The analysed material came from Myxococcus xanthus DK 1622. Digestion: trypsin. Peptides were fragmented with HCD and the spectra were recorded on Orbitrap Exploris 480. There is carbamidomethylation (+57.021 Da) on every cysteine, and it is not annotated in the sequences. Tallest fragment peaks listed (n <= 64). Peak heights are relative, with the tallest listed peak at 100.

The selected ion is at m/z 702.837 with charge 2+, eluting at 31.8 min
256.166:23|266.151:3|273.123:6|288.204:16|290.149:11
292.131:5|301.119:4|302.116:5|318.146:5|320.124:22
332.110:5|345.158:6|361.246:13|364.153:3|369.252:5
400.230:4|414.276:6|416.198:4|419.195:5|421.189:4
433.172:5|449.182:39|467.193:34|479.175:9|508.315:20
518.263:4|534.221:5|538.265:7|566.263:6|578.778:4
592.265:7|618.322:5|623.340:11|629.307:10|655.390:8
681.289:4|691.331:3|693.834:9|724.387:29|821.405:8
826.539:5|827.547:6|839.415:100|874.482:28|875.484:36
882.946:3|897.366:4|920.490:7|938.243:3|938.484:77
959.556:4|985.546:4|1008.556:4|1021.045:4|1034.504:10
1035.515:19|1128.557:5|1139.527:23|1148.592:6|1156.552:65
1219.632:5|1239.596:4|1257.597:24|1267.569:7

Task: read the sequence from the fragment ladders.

The neutral mass calculated from the precursor m/z 702.837 and charge 2+ is 1403.659 Da.

Reading from the C-terminal end, the y series starts at water plus a proton (19.018):
y(n) 361.246: +342.228 = an open gap
y(n) 508.315: +147.069 = F
y(n) 623.340: +115.025 = D
y(n) 724.387: +101.047 = T
y(n) 839.415: +115.028 = D
y(n) 938.484: +99.069 = V
y(n) 1156.552: +218.068 = a gap consistent with A + M(+15.99), or M + S
y(n) 1257.597: +101.045 = T
What is left from the last y ion to MH+: 147.07 = F

Beginning at a proton (1.007), read the b ions from the N-terminus:
b(n) 467.193: +466.186 = an open gap
b(n) 566.263: +99.070 = V
b(n) 681.289: +115.026 = D
b(n) 897.366: +216.077 = a gap consistent with D + T, or E + S

Reading, N- to C-terminus: FT[218.068]VDTDF[342.228] (unresolved stretches are given as masses).

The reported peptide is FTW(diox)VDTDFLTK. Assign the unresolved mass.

W(diox) weighs 218.069, for the gap of 218.068.
LTK weighs 342.227, for the gap of 342.228.
The whole peptide comes to 1403.661 Da, against 1403.659 measured.

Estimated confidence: 0.90
Identified fragments: 361.246 (y3 +LTK); 508.315 (y4 +F); 623.340 (y5 +D); 724.387 (y6 +T); 839.415 (y7 +D); 938.484 (y8 +V); 1156.552 (y9 +W(diox)); 578.778 (y9^2); 1257.597 (y10 +T); 629.307 (y10^2); 467.193 (b3 +FTW(diox)); 566.263 (b4 +V); 681.289 (b5 +D); 897.366 (b7 +TD); 821.405 (y7-H2O); 1239.596 (y10-H2O); 449.182 (b3-H2O); 538.265 (a4); 693.834 (precursor-H2O^2); 290.149 (int. W(diox)V-CO); 292.131 (int. TW(diox)-CO); 302.116 (int. TW(diox)-H2O); 318.146 (int. W(diox)V); 320.124 (int. TW(diox)); 332.110 (int. DTD); 364.153 (int. TDF); 419.195 (int. TW(diox)V); 433.172 (int. W(diox)VD); 479.175 (int. DTDF); 534.221 (int. TW(diox)VD)